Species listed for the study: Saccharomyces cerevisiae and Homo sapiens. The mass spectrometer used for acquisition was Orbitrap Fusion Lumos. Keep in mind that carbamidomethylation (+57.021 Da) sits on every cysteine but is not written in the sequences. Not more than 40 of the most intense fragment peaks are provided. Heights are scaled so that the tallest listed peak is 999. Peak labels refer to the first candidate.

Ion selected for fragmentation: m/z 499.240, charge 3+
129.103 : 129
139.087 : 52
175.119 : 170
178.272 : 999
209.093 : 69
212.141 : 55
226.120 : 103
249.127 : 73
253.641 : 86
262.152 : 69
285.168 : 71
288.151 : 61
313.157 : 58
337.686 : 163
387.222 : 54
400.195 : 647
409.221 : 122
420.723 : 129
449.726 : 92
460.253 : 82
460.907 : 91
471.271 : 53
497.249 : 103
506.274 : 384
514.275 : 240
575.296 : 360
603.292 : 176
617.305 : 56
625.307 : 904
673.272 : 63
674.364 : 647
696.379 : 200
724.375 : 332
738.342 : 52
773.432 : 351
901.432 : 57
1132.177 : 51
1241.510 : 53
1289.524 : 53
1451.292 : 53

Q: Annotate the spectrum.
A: 175.119 (y1 +R); 262.152 (y2 +S); 409.221 (y3 +F); 506.274 (y4 +P); 253.641 (y4++); 673.272 (y5 +S[+79.9663]); 285.168 (b2 +RQ); 400.195 (b3 +D); 497.249 (b4 +P); 249.127 (b4++); 625.307 (b5 +Q); 313.157 (b5++); 724.375 (b6 +V); 575.296 (y5-H3PO4); 288.151 (y5-H3PO4++); 674.364 (y6-H3PO4); 337.686 (y6-H3PO4++); 773.432 (y7-H3PO4); 387.222 (y7-H3PO4++); 696.379 (a6); 226.120 (int. PQ)

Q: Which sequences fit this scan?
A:
#1 RQDPQVVS[+79.9663]PFSR (99%)

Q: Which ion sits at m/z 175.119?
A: Ion y1 is the peak at m/z 175.119: the last residue (R), charge 1+.